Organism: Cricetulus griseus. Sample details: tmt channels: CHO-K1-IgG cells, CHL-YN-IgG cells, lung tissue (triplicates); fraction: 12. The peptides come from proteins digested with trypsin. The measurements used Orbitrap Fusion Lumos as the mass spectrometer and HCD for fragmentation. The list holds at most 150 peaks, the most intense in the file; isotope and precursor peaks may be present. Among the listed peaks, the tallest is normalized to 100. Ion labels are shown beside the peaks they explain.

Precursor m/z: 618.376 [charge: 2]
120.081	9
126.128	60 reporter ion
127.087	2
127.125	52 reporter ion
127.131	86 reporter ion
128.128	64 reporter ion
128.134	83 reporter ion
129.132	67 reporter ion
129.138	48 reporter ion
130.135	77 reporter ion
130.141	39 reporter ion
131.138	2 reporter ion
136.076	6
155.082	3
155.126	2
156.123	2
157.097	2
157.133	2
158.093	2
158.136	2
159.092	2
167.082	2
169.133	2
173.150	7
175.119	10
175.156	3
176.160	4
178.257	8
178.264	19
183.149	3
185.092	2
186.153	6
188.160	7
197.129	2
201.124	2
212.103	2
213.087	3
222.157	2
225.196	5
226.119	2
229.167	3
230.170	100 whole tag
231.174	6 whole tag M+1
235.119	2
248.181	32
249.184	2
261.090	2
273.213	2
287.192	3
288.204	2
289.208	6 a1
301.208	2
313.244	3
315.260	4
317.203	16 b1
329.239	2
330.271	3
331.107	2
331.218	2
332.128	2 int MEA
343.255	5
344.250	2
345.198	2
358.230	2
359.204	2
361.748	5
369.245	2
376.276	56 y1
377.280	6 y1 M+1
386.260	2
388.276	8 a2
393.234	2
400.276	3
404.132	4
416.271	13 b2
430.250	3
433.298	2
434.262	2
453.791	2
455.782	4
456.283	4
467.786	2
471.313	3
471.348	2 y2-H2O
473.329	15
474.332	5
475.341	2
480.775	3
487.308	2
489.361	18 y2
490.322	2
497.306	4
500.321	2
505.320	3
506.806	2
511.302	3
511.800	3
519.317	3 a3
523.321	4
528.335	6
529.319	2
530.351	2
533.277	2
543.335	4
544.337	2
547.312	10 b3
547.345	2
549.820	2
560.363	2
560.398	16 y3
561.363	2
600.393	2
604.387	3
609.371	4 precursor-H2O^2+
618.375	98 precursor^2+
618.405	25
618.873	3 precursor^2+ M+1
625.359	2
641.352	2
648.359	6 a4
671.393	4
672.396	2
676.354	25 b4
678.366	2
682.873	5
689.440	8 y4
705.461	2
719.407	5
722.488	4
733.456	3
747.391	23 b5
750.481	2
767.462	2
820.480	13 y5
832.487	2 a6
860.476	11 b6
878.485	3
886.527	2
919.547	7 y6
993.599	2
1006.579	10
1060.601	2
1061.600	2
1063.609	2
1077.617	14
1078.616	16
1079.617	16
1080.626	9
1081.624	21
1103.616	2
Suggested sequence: [+229.1629]-SVMEALK[+229.1629], almost certain
Modifications: a TMT 6/10/11-plex tag on the N-terminus and a TMT 6/10/11-plex tag on K7; Backbone bonds with an ion: 6 of 6; Observed mass: 1234.737 Da